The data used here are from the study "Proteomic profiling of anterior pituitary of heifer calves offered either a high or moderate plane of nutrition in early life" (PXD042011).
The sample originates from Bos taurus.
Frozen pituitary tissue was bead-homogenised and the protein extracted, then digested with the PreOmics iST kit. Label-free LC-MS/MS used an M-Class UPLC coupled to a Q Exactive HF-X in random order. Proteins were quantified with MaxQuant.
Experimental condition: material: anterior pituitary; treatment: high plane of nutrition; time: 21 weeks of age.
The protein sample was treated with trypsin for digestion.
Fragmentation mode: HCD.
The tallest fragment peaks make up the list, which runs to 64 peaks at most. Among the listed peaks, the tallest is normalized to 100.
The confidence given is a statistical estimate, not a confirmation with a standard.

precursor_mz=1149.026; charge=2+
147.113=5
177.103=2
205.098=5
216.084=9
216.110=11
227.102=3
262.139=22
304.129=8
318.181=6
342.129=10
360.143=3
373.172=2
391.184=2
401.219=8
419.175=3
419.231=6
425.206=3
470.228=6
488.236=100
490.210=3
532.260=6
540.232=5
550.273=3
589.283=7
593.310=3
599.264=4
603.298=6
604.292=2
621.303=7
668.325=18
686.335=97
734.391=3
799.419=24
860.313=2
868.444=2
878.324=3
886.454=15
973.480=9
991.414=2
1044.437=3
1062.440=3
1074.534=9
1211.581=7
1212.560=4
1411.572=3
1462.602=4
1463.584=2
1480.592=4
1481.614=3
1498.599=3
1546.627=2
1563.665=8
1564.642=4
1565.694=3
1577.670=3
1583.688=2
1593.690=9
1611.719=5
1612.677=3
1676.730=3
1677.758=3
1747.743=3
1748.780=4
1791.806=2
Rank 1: GFITMALNSC[+47.9847]HTSSLPTPEDK - fairly high
Chemical formula: C96H153N25O36S2 | Theoretical neutral mass: 2296.0351 Da | Cleavages seen: 17 of 20 | Order not fixed by the main ion series: G1-F2, N8-C10
Annotated peaks: 488.236 = y4, 686.335 = y6, 799.419 = y7, 262.139 = y2, 668.325 = y6-18, 886.454 = y8, 342.129 = internal-PED, 1593.690 = b15-18, 1074.534 = y10, 973.480 = y9, 1563.665 = y14, 401.219 = b4-18, 589.283 = y5, 621.303 = b6, 1211.581 = y11, 419.231 = b4, 603.298 = b6-18, 470.228 = y4-18, 532.260 = b5-18, 318.181 = b3, 205.098 = b2, 540.232 = internal-PTPED, 1611.719 = b15, 147.113 = y1, 1676.730 = y15, 425.206 = internal-PTPE, 1481.614 = b14-17, 550.273 = b5, 734.391 = b7, 593.310 = a6, 227.102 = internal-PE, 1791.806 = b17-18, 177.103 = a2, 868.444 = y8-18, 1546.627 = y14-17, 391.184 = y3, 373.172 = y3-18